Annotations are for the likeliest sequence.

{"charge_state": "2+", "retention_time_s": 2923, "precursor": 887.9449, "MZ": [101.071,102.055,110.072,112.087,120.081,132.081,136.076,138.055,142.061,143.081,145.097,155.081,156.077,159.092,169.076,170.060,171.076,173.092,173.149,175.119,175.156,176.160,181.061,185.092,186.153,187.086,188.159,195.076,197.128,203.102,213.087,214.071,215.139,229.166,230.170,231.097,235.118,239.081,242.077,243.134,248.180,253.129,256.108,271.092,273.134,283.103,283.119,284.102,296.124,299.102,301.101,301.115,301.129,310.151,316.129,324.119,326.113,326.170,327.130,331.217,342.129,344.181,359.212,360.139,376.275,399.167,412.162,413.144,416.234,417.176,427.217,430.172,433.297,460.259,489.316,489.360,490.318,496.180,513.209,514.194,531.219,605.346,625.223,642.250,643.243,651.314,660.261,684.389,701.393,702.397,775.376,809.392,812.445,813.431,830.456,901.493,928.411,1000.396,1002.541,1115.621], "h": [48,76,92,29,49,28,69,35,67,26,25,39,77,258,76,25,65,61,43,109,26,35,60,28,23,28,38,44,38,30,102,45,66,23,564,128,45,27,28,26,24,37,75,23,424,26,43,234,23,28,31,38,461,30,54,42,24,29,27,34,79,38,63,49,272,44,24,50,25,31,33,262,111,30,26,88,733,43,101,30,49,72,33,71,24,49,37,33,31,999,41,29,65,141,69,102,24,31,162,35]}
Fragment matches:
- y1 +K[TMT6plex], 376.275
- y2 +G, 433.297
- y3 +G, 490.318
- y4 +D, 605.346
- y5 +P, 702.397
- y6 +Q, 830.456
- y7 +A, 901.493
- y8 +T, 1002.541
- y9 +I, 1115.621
- b2 +NW, 301.129
- b3 +E, 430.172
- b4 +T, 531.219
- b5 +E, 660.261
- y5-H2O, 684.389
- y6-H2O, 812.445
- y6-NH3, 813.431
- b2-H2O, 283.119
- b2-NH3, 284.102
- b3-H2O, 412.162
- b3-NH3, 413.144
- b4-H2O, 513.209
- b4-NH3, 514.194
- b5-H2O, 642.250
- b8-NH3, 928.411
- a2, 273.134
- internal-TA-CO, 145.097
- internal-TA-H2O, 155.081
- internal-TA, 173.092
- internal-PD-CO, 185.092
- internal-IT-H2O, 197.128
- internal-ET-CO, 203.102
- internal-PD, 213.087
- internal-IT, 215.139
- internal-ET, 231.097
- internal-EI, 243.134
- internal-WE, 316.129
- internal-TEI-H2O, 326.170
- internal-PDGG, 327.130
- internal-ETE-H2O, 342.129
- internal-TEI, 344.181
- internal-ETE, 360.139
- internal-WET-H2O, 399.167
- internal-WET, 417.176
- imm(Q), 101.071
- imm(E), 102.055
- imm(W), 159.092
- tag ion, 230.170
Top candidate: NWETEITAQPDGGK[TMT6plex], 98%
Mods: a TMT 6/10/11-plex tag on K14
Molecular formula: C74[13C]4H120N19[15N]O27
Calculated mass: 1773.8736 Da
Explained intensity: 75%
Source protein: Tetranectin (CLEC3B, P05452)
Position in protein: 156-169
Organism: Homo sapiens
Stretches of unproven order: N1-W2

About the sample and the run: The sample under study is from Homo sapiens. Experimental condition: run type: fraction series; material: corneal stroma tissue (surgical lenticule); clinical group: myopia; tmt channels: low myopia (3 pools) and high myopia (3 pools); fraction: fraction 2. Proteolysis: trypsin. MS/MS on Q Exactive, fragmentation by HCD.